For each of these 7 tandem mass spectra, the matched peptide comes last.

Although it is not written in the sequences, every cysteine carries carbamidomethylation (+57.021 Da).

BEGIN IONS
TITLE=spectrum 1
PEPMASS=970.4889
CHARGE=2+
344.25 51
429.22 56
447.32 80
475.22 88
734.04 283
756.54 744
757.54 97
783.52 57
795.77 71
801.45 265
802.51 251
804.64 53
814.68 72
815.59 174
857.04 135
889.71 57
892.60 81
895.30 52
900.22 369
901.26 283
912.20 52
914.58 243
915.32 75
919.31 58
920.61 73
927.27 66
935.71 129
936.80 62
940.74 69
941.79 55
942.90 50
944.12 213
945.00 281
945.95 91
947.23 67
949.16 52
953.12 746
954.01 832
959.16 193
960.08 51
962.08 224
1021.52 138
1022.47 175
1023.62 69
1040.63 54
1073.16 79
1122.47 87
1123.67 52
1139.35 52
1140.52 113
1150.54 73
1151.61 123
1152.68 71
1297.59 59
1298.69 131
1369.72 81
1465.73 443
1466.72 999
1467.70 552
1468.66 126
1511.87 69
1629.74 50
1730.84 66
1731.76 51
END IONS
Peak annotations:
447.32 a4+
475.22 b4+
783.52 y7-H2O+
801.45 y7+
919.31 b8+
1021.52 y9+
1139.35 b10+
1150.54 y10+
1297.59 y11+
1465.73 y13+
First choice: LPTYPAFEGYPLSELDK (0.90)
Modifications: none
Error: +0.9 ppm
Explained intensity: 12%
From protein: Uncharacterized protein (CHLRE_06g254600v5, A0A2K3DM91)
Taxon: Chlamydomonas reinhardtii

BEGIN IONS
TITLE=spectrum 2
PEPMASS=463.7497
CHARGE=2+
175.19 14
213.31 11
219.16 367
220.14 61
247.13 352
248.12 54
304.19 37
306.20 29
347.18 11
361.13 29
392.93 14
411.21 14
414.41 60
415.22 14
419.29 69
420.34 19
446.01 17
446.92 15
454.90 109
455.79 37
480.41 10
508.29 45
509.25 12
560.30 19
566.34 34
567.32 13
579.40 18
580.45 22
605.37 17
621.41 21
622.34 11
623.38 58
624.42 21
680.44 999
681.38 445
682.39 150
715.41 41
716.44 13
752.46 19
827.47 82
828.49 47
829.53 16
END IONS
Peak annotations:
175.19 y1+
219.16 a2+
247.13 b2+
304.19 b3+
306.20 y2+
361.13 b4+
414.41 y7++
419.29 y3+
420.34 y3+ 13C
454.90 precursor-H2O++
508.29 b5+
509.25 b5+ 13C
566.34 y4+
567.32 y4+ 13C
621.41 b6+
622.34 b6+ 13C
623.38 y5+
624.42 y5+ 13C
680.44 y6+
681.38 y6+ 13C
752.46 b7+
827.47 y7+
828.49 y7+ 13C
First choice: VFGGFLMR (0.99)
Modifications: none
Error: +0.5 ppm
Explained intensity: 84%
From protein: HotDog ACOT-type domain-containing protein (CHLRE_01g037350v5, A0A2K3E750)
Taxon: Chlamydomonas reinhardtii

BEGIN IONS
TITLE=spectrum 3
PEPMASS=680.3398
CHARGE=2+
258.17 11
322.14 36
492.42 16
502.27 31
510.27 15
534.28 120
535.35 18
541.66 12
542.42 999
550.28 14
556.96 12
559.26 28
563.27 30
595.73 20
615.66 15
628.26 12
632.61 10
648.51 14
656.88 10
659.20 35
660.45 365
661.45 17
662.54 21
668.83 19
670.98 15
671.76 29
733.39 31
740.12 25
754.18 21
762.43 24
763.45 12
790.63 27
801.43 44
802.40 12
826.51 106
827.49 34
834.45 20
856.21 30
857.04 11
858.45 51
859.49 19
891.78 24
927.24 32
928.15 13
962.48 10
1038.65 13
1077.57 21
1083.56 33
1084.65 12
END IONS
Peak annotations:
322.14 y2+
502.27 b5+
534.28 y4+
535.35 y4+ 13C
542.42 y11++
559.26 b6+
801.43 y7+
802.40 y7+ 13C
826.51 b9+
827.49 b9+ 13C
858.45 y8+
859.49 y8+ 13C
1083.56 y11+
1084.65 y11+ 13C
First choice: YLPGAGPAVPDM[Oxidation]R (0.90)
Modifications: oxidation on M12
Error: -0.2 ppm
Explained intensity: 61%
From protein: tRNA (guanine(26)-N(2))-dimethyltransferase (CHLRE_10g422000v5, A0A2K3D992)
Taxon: Chlamydomonas reinhardtii

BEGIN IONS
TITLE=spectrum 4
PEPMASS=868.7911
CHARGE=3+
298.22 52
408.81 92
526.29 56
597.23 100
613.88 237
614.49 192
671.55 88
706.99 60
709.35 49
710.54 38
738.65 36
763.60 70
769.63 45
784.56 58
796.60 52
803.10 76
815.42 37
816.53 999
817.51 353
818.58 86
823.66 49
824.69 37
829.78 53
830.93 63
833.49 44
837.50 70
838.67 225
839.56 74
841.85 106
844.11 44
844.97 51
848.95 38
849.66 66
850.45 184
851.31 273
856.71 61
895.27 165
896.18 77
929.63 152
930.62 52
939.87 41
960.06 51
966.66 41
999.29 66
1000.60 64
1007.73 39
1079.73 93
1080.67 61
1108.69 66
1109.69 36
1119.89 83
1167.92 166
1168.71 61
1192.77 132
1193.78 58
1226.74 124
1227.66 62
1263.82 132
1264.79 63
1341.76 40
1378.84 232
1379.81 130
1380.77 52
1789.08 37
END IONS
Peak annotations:
408.81 y8++
613.88 y12++
671.55 y13++
706.99 y14++
709.35 b8+
738.65 b15++
763.60 y15++
803.10 b16++
816.53 y8+
817.51 y8+ 13C
837.50 b9+
838.67 b17++
895.27 b18++
929.63 y9+
930.62 y9+ 13C
966.66 b10+
1000.60 y10+
1007.73 b21++
1079.73 b11+
1080.67 b11+ 13C
1167.92 y22++
1192.77 b12+
1193.78 b12+ 13C
1226.74 y12+
1227.66 y12+ 13C
1263.82 b13+
1264.79 b13+ 13C
1341.76 y13+
1378.84 b14+
1379.81 b14+ 13C
1789.08 b18+
First choice: GAAAPLDLQELLADPEALPGAMELAK (0.90)
Modifications: none
Error: -0.1 ppm
Explained intensity: 64%
From protein: CoA carboxyltransferase N-terminal domain-containing protein (CHLRE_12g484000v5, A0A2K3D1L8)
Taxon: Chlamydomonas reinhardtii

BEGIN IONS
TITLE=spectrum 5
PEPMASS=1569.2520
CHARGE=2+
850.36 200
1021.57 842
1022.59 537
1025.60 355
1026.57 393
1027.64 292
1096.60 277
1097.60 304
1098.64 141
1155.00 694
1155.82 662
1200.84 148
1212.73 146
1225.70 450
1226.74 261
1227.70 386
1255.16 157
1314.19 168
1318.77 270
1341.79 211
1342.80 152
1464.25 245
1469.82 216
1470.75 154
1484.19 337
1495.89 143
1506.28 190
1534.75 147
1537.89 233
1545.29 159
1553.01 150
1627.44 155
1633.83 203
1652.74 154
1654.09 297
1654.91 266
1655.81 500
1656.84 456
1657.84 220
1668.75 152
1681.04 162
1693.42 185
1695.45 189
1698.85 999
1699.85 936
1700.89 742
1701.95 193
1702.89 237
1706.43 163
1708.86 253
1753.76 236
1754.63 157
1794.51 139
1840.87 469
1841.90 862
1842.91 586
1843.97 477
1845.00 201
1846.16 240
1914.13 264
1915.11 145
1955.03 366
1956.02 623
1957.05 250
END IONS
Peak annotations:
1025.60 y8+
1096.60 y9+
1155.00 y21++
1225.70 y10+
1226.74 y10+ 13C
1227.70 b24++
1840.87 y16+
First choice: VLNSVAMDGVVVIGEGEKDEAPMLYCGER (0.90)
Modifications: only the fixed ones
Error: +0.5 ppm
Explained intensity: 14%

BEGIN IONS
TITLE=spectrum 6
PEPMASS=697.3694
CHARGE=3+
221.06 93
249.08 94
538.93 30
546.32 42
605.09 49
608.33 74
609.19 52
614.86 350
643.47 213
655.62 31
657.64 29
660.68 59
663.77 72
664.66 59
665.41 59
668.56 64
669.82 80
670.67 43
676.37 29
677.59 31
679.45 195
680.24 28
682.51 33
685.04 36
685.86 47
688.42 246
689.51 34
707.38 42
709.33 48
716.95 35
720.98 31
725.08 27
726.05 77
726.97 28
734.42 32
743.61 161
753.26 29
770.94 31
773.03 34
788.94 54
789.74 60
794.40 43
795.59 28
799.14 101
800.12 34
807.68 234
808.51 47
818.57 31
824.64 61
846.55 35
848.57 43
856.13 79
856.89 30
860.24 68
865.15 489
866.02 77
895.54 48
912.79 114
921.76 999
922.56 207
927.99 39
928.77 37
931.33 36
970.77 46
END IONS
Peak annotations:
221.06 a2+
249.08 b2+
546.32 y5+
614.86 y16+++
643.47 y11++
709.33 y6+
743.61 y13++
807.68 y14++
846.55 y7+
865.15 y15++
912.79 y16-H2O++ or y16-NH3++
921.76 y16++
First choice: TFLDQSLPVKDHYLTQGK (0.90)
Modifications: none
Error: +0.9 ppm
Explained intensity: 50%

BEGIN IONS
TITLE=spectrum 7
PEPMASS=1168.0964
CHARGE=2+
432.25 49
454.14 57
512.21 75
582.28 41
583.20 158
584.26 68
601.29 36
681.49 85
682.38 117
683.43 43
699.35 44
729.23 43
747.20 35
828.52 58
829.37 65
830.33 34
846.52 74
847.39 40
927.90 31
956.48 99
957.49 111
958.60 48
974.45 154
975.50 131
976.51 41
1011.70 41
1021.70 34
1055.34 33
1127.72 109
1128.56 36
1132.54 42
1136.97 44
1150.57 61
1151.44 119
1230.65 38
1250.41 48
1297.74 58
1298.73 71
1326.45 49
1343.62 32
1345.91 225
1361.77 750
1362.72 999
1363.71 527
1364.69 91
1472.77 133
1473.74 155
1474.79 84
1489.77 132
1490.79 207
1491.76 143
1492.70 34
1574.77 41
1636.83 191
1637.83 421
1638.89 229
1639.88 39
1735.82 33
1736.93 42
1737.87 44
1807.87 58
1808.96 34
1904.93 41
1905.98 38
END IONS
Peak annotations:
432.25 y4+
512.21 b5-NH3+
582.28 b6-H2O+
583.20 b6-NH3+
584.26 b6-NH3+ 13C
681.49 b7-H2O+ or y12++
682.38 b7-NH3+
683.43 b7-NH3+ 13C
699.35 b7+
828.52 b8-H2O+
829.37 b8-NH3+
830.33 b8-NH3+ 13C
846.52 b8+
847.39 b8+ 13C
956.48 b9-H2O+
957.49 b9-NH3+
958.60 b9-NH3+ 13C
974.45 b9+
1021.70 y9+
1132.54 y10-H2O+
1150.57 y10+
1297.74 b12-NH3+
1343.62 y12-H2O+
1361.77 y12+
1472.77 y13-NH3+
1489.77 y13+
1574.77 b14+
1636.83 y14+
1735.82 y15+
1736.93 y15+ 13C
1904.93 y17-NH3+
1905.98 y17-NH3+ 13C
First choice: QVSVDAVFQPNEM[Oxidation]IDTIAITK (0.90)
Modifications: oxidation on M13
Error: +0.2 ppm
Explained intensity: 41%

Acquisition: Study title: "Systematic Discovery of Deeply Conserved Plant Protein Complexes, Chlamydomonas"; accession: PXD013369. The sample was sourced from Chlamydomonas reinhardtii. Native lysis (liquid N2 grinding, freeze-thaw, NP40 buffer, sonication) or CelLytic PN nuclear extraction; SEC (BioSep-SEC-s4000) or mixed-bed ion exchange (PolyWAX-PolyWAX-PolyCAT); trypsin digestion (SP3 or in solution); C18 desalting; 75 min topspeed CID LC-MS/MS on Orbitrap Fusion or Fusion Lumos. Digestion was done with trypsin. Fragment masses are of low resolution, good to about 0.5 m/z.